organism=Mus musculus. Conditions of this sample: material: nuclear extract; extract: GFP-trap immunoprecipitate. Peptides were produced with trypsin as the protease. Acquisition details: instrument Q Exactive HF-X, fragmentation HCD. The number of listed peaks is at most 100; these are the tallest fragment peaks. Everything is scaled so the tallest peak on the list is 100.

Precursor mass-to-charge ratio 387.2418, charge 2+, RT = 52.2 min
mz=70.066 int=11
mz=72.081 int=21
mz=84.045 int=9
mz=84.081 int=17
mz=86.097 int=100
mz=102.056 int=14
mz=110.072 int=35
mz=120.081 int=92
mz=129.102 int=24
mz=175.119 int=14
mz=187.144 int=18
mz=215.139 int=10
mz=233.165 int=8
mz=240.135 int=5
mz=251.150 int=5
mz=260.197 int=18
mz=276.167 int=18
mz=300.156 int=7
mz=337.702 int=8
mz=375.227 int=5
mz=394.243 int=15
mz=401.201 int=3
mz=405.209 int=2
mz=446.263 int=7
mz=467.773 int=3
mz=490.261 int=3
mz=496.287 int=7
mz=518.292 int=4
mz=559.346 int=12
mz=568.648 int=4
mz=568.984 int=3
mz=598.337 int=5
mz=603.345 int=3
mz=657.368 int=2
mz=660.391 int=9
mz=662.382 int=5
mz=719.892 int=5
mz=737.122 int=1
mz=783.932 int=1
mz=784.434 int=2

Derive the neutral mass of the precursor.
772.469 Da, which is the difference m/z − 1.00728 multiplied by 2.

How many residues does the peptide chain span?
It has 7 residues.

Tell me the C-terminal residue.
That is lysine (K).

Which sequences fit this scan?
  LTLADLK (0.99)

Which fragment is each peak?
84.081 imm. K-NH3
86.097 imm. L/I
129.102 y1-H2O
187.144 a2
215.139 b2
260.197 y2
300.156 internal LAD
375.227 y3
401.201 internal TLAD
446.263 y4
559.346 y5
660.391 y6

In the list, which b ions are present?
b2.

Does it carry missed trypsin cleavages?
Missed sites: 0.

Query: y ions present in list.
y2, y3, y4, y5 and y6.

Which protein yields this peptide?
Plexin-A4 (Plxna4, Q80UG2), residues 953 to 959; number of other genes with the same peptide: 1.